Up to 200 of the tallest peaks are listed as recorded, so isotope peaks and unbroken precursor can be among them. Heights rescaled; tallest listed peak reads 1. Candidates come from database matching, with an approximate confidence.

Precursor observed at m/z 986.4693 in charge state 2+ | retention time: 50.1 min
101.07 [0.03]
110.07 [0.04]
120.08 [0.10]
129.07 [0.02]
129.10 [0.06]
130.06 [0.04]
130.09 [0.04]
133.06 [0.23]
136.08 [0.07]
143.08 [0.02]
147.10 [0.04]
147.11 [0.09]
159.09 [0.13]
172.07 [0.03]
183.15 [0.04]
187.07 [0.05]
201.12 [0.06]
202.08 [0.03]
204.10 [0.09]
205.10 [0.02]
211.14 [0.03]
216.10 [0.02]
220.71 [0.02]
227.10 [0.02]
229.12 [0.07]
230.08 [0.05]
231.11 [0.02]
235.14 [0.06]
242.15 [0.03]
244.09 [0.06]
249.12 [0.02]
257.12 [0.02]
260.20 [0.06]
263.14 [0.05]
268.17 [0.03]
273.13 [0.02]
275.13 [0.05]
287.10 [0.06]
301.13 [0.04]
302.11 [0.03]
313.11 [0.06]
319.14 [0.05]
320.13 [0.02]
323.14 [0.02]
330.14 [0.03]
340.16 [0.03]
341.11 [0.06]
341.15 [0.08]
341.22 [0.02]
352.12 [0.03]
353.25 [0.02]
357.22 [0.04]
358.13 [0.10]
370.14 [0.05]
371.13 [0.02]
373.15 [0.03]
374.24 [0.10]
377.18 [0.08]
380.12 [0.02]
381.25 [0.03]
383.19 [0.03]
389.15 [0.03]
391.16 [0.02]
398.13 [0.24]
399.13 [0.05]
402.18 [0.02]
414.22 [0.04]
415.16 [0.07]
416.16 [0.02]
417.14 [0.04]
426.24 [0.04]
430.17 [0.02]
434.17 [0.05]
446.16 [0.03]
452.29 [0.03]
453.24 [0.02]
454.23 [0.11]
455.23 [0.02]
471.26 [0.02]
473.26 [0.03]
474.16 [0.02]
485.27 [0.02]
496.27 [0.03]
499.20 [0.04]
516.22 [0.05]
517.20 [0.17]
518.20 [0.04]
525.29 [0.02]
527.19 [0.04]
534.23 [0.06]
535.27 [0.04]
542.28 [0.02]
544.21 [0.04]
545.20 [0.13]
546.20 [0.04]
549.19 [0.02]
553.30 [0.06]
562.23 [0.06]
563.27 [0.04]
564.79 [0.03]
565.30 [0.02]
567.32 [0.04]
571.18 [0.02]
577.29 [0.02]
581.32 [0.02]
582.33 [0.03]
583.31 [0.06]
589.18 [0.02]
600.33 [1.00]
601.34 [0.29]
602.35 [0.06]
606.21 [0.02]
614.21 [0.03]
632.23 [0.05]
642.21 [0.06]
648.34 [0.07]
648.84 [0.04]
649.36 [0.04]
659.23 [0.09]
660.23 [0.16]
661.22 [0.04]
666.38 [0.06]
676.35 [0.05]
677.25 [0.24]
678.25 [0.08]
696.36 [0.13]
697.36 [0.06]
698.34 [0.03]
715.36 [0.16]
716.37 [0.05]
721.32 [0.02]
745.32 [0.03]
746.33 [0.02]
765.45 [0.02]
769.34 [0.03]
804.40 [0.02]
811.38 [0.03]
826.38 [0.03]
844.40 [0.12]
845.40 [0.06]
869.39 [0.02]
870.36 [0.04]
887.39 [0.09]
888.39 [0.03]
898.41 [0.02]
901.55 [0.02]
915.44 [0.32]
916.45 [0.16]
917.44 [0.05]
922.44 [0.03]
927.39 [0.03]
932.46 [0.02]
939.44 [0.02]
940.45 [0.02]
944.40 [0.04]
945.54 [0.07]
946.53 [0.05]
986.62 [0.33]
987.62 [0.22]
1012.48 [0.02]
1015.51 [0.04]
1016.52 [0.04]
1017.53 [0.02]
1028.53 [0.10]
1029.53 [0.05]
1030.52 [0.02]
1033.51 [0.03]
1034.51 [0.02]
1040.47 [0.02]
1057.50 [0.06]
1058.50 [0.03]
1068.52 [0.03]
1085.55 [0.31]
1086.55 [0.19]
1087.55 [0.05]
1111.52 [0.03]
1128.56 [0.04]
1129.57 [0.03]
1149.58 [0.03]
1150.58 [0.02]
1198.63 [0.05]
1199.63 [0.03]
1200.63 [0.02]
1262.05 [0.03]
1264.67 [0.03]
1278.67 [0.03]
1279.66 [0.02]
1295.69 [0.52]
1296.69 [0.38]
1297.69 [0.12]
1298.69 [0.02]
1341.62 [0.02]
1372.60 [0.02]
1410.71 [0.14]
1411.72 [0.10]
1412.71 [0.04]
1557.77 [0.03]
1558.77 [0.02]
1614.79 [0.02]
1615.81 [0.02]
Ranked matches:
1. AGDNGFDPLGLAEDPENLK [firm]
Mods: none; Molecular formula: C85H130N22O32; Calculated mass: 1970.9222 Da; Precursor mass error: +1.0 ppm; Intensity explained: 63%; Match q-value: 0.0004; Protein: Chlorophyll a-b binding protein 4, chloroplastic (LHCA4, P27521); Position in protein: 72-90; Protein's organism: Arabidopsis thaliana; Measured neutral mass: 1970.924 Da; Specificity: one end was not made by the enzyme
Assigned peaks: {"600.33": "y5", "1295.69": "y12", "1296.69": "y12+i", "915.44": "y8", "1085.55": "y10", "601.34": "y5+i", "677.25": "b7", "398.13": "b5-NH3", "1086.55": "y10+i", "715.36": "y6", "660.23": "b7-NH3", "916.45": "y8+i", "1410.71": "y13", "545.20": "b6-NH3", "1297.69": "y12+2i", "844.40": "y7", "454.23": "internal PENL", "358.13": "b4", "1411.72": "y13+i", "1028.53": "y9", "374.24": "y3", "120.08": "F immonium", "147.11": "y1", "887.39": "b9", "341.15": "internal PEN", "678.25": "b7+i", "648.34": "y12^2", "415.16": "b5", "287.10": "internal GDN", "129.10": "y1-H2O", "244.09": "b3", "341.11": "b4-NH3", "260.20": "y2", "1057.50": "b11", "583.31": "y5-NH3", "562.23": "b6", "534.23": "a6", "845.40": "y7+i", "319.14": "internal NGF", "434.17": "internal DNGF", "1029.53": "y9+i", "230.08": "internal DN", "1087.55": "y10+2i", "1198.63": "y11", "716.37": "y6+i", "917.44": "y8+2i", "183.15": "internal PL-CO", "1412.71": "y13+2i", "544.21": "b6-H2O", "661.22": "b7-NH3+i", "944.40": "b10", "648.84": "y12^2+i", "870.36": "b9-NH3", "357.22": "y3-NH3", "130.09": "y1-NH3", "546.20": "b6-NH3+i", "211.14": "internal PL", "1199.63": "y11+i", "582.33": "y5-H2O", "268.17": "internal PLG", "1278.67": "y12-NH3", "101.07": "a2", "1058.50": "b11+i", "172.07": "internal NG", "452.29": "internal PLGLA", "888.39": "b9+i", "922.44": "y17^2", "202.08": "internal DN-CO", "381.25": "internal PLGL", "698.34": "y6-NH3", "242.15": "internal GLA", "927.39": "b10-NH3", "1557.77": "y14", "383.19": "internal DPLG", "1068.52": "y10-NH3", "581.32": "internal PLGLAE", "1040.47": "b11-NH3", "1030.52": "y9+2i", "416.16": "b5+i", "1372.60": "b14", "869.39": "b9-H2O", "129.07": "b2", "455.23": "internal PENL+i", "216.10": "a3", "320.13": "internal GFD", "227.10": "internal PE", "205.10": "internal GF", "485.27": "y4-H2O", "1298.69": "y12+3i", "1279.66": "y12-NH3+i", "1614.79": "y15", "898.41": "y8-NH3", "1200.63": "y11+2i", "1558.77": "y14+i", "323.14": "internal PEN-H2O"}

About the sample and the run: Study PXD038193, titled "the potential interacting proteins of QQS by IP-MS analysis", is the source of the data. The sample was obtained from Arabidopsis thaliana. The sample: material: anthers; time: flower stage 12-15; genotype: QQS overexpression (35S:QQS-GFP); extract: anti-GFP immunoprecipitation. Peptides were generated by digestion with trypsin. Instrument and fragmentation method: LTQ, HCD.